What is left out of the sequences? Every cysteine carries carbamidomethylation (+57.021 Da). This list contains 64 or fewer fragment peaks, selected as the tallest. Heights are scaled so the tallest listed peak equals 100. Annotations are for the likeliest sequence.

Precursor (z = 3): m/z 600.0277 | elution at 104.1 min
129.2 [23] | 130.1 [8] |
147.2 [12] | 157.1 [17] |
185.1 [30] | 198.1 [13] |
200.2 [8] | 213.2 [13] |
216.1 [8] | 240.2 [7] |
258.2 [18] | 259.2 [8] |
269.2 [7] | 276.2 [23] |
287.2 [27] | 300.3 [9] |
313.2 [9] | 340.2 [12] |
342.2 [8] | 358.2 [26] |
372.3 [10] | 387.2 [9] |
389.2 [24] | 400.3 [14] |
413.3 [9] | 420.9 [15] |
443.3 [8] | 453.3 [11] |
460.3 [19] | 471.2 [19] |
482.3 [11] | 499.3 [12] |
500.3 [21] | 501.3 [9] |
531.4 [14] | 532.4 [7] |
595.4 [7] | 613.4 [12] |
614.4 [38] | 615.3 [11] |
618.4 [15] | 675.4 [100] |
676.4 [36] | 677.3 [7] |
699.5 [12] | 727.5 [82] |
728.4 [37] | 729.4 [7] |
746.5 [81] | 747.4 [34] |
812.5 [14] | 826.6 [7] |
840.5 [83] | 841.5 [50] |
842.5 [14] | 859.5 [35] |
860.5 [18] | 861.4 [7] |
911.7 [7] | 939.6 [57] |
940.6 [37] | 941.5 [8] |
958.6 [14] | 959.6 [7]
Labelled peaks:
ion	m/z
y1 +K	147.2
y2 +E	276.2
y3 +I	389.2
y4 +A	460.3
y5 +A	531.4
y6 +S	618.4
y7 +G	675.4
y8 +A	746.5
y9 +L	859.5
y10 +V	958.6
b5	499.3
b6 +D	614.4
b7 +L	727.5
b8 +I	840.5
b8(2+)	420.9
b9 +V	939.6
y3-NH3	372.3
y4-NH3	443.3
b5-NH3	482.3
a2	200.2
a3	287.2
a7	699.5
a8	812.5
b6 M+1	615.3
y7 M+1	676.4
b7 M+1	728.4
y8 M+1	747.4
b8 M+1	841.5
y9 M+1	860.5
b9 M+1	940.6
y10 M+1	959.6
Peptide candidates:
1. KVSLADLIVLAGSAAIEK (confidence 0.99)
Modified residues: none | Elemental formula: C81H144N20O25 | Calculated monoisotopic mass: 1797.0612 Da | Precursor mass error: +0.1 ppm | Bonds covered: 13 of 17 | Taxon: Mycolicibacterium smegmatis | Order not shown by the fragments: K1-A5

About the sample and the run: Taxonomy: Mycolicibacterium smegmatis. Conditions of this sample: material: whole cells; medium: Middlebrook 7H9; time: mid-exponential phase (OD600 0.8); genotype: wild type. The peptides result from digestion with trypsin. Instrument: Orbitrap Fusion. MS2 resolution: low (0.5 m/z tolerance).